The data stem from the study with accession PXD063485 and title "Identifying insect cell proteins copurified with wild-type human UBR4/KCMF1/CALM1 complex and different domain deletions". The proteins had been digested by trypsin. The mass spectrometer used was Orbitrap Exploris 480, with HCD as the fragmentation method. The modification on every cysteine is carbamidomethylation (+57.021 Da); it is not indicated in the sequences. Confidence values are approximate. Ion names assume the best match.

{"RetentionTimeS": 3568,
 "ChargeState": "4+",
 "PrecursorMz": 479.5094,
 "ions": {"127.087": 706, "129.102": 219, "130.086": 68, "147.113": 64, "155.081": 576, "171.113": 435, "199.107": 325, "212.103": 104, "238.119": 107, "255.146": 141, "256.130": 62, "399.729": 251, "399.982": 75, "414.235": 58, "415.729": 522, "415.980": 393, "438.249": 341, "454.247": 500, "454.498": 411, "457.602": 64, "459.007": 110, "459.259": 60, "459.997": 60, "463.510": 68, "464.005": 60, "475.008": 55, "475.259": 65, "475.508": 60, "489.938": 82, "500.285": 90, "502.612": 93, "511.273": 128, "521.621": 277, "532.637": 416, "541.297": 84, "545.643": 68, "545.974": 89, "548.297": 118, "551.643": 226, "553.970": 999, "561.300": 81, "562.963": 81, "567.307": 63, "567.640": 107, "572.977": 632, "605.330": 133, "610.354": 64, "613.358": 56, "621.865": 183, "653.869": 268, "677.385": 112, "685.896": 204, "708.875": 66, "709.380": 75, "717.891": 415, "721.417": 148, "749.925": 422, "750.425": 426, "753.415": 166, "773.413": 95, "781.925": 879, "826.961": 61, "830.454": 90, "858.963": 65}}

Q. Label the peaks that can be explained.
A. y1 at 147.113 | y11++ at 610.354 | y12++ at 653.869 | y13++ at 717.891 | y14++ at 753.415 | y14+++ at 502.612 | y15++ at 781.925 | y15+++ at 521.621 | y16++ at 830.454 | y16+++ at 553.970 | y16++++ at 415.729 | y17++ at 858.963 | y17+++ at 572.977 | y18+++ at 605.330 | y18++++ at 454.247 | b2 at 199.107 | b3 at 256.130 | b17+++ at 541.297 | y1-H2O at 129.102 | y1-NH3 at 130.086 | y12-CH4SO++ at 621.865 | y13-CH4SO++ at 685.896 | y13-NH3++ at 709.380 | y14-CH4SO++ at 721.417 | y15-CH4SO++ at 749.925 | y15-NH3++ at 773.413 | y17-CH4SO++ at 826.961 | b3-H2O at 238.119 | a2 at 171.113 | prec-CH4SO++++ at 463.510 | prec-H2O++++ at 475.008 | prec-NH3++++ at 475.259 | int PG-CO at 127.087 | int PG at 155.081 | int GPG at 212.103 | y16++++ isotope at 415.980 | y18++++ isotope at 454.498 | prec-NH3++++ isotope at 475.508 | y15-CH4SO++ isotope at 750.425

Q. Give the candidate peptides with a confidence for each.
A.
  TPGPGAQSALRALARSSM[Oxidation]K (0.99)